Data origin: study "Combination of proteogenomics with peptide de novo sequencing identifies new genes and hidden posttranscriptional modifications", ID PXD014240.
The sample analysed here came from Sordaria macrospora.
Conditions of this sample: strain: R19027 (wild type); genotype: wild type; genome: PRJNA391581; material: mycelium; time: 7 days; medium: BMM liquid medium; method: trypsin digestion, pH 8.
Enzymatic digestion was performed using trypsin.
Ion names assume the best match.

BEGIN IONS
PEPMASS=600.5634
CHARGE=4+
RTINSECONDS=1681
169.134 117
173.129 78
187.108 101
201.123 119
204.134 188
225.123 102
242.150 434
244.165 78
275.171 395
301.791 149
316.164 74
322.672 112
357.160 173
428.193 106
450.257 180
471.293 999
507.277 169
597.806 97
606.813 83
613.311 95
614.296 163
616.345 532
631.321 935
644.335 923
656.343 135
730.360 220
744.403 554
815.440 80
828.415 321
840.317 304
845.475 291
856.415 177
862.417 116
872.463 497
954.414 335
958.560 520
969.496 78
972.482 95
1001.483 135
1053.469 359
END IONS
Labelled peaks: 204.134: y2+ +GK; 275.171: y3+ +A; 471.293: y5+ +PV; 631.321: y6+ +C(+57.02); 316.164: y6++; 744.403: y7+ +I; 815.440: y8+ +A; 872.463: y9+ +G; 450.257: b4+; 507.277: b5+ +G; 644.335: b6+ +H; 322.672: b6++; 856.415: b8+ +PD; 969.496: b9+ +L; 606.813: b11++ +KD; 656.343: b12++ +V; 828.415: b16++; 187.108: y2-NH3+; 614.296: y6-NH3+; 597.806: b11-H2O++; 616.345: a6+; 242.150: internal-GAI; 357.160: internal-C(+57.02)PV; 428.193: internal-C(+57.02)PVA
Best candidate: GRVHGHPDLKDVSEGAIC(+57.02)PVAGK [99%]
Elemental formula: C102H167N33O32S | Precursor error: +2.9 ppm | Intensity explained: 71% | Bonds covered: 14 of 22 | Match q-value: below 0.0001 | Protein: Uncharacterized protein (SMACR_03617, A0A8S8ZZ68) | Protein's organism: Sordaria macrospora | Observed mass: 2398.224 Da